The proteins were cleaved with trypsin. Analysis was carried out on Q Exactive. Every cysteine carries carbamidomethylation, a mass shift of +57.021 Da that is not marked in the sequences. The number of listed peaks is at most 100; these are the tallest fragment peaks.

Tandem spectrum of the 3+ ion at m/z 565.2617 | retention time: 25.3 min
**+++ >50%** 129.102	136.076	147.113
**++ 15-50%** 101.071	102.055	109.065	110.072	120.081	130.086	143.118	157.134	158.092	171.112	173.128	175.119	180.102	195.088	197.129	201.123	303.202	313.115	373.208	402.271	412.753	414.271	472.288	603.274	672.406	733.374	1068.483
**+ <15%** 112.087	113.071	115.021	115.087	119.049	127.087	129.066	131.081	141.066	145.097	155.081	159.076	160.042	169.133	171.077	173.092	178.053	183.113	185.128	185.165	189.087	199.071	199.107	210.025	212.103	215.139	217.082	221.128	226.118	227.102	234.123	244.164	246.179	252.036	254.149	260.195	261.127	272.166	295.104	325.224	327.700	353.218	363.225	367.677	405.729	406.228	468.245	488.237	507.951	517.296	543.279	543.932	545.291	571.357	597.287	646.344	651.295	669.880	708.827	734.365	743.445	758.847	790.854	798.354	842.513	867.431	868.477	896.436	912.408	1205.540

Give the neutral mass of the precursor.
It is 1692.763 Da, since (m/z − 1.00728) × 3 gives that value.

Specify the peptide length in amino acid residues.
It contains 15 residues.

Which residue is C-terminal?
Lysine, i.e. K.

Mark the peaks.
y1 +K (147.113) | y2 +V (246.179) | y3 +G (303.202) | y4 +V (402.271) | y5 +D (517.296) | y6 +E (646.344) | y7 +S (733.374) | y8 +Y (896.436) | y10 +GD (1068.483) | y11 +H (1205.540) | y11++ (603.274) | y14++ +M(+15.99)EV (790.854) | b2 +LM(+15.99) (261.127) | b7 (798.354) | y1-H2O (129.102) | y1-NH3 (130.086) | y13-NH3++ (708.827) | y14-CH4SO++ (758.847) | b2-CH4SO (197.129) | precursor-CH4SO+++ (543.932) | immonium E (102.055) | immonium H (110.072) | immonium Y (136.076)

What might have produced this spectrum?
LM(+15.99)EVHGDYSEDVGVK
Estimated probability: 0.99
Lower-ranked matches: none found

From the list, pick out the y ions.
y1, y2, y3, y4, y5, y6, y7, y8, y10, y11 and y14.

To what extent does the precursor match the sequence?
Calc. m/z 565.2628, error -1.9 ppm.